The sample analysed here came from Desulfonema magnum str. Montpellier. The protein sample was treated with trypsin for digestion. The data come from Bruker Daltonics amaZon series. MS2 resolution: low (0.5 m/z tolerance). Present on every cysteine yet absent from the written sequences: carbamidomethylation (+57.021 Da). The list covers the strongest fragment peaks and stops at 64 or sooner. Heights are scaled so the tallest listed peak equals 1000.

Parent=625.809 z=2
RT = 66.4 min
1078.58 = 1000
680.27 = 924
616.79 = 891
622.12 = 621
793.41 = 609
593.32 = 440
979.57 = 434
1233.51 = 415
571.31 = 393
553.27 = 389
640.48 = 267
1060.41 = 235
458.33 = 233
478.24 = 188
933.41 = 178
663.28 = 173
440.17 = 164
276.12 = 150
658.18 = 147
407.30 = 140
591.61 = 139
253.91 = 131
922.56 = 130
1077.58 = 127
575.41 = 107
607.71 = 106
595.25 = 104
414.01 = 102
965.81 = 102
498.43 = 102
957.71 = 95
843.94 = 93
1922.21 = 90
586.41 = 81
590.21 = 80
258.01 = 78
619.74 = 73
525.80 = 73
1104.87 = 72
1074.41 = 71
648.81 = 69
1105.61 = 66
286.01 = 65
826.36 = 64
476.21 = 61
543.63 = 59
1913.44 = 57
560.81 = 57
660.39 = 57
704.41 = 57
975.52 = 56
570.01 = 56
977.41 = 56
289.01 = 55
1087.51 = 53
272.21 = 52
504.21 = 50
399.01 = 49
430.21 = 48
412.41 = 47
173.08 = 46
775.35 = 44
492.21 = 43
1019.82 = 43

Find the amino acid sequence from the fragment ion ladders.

A precursor at m/z 625.809 with charge 2+ means a neutral mass of 1249.603 Da.

y fragments, read from the C-terminus, starting with one water and one proton (19.018):
y2 276.12: +257.10 = a gap that fits A + W, or C(+57.02) + P, or E + K/Q, or R + T (order open)
y3 407.30: +131.18 = M
y4 478.24: +70.94 = A
y5 593.32: +115.08 = D
y6 680.27: +86.95 = S
y7 793.41: +113.14 = L/I
y8 922.56: +129.15 = E
y9 979.57: +57.01 = G
y10 1078.58: +99.01 = V
Subtracting the last y ion from MH+: 172.03 = a gap that fits A + T, or D + G (order open)

b ladder, read from the N-terminal end, beginning with a proton (1.007):
b2 173.08: +172.07 = a gap that fits A + T, or D + G (order open)
b3 272.21: +99.13 = V
b ion 458.33: +186.12 = a gap that fits W, or A + D, or E + G, or S + V (order open)
b ion 571.31: +112.98 = L/I
b ion 658.18: +86.87 = S
b ion 975.52: +317.34 = a gap that fits M + W (order open)
What remains between the final b ion and the whole peptide (MH+, less water)? 257.08 = a gap that fits A + W, or C(+57.02) + P, or E + K/Q, or R + T (order open)

So far the sequence reads <gap 172.07>VGELSDAM<gap 257.10>, with masses in place of the unread parts. Read L as L or I.

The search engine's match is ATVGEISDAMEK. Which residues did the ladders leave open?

172.07: AT, 172.085 by calculation
257.10: EK, 257.138 by calculation
Calculated mass 1249.586 Da; observed 1249.603 Da.

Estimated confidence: 99%
Explained peaks: 173.08 b2, 272.21 b3, 276.12 y2, 407.30 y3, 430.21 a5, 440.17 b5-H2O, 458.33 b5, 478.24 y4, 553.27 b6-H2O, 571.31 b6, 575.41 y5-H2O, 590.21 y11 2+, 593.32 y5, 616.79 p-H2O 2+, 640.48 b7-H2O, 658.18 b7, 663.28 y6-NH3, 680.27 y6, 775.35 y7-H2O, 793.41 y7, 826.36 b9-H2O, 922.56 y8, 975.52 b10, 979.57 y9, 1060.41 y10-H2O, 1078.58 y10, 1087.51 b11-NH3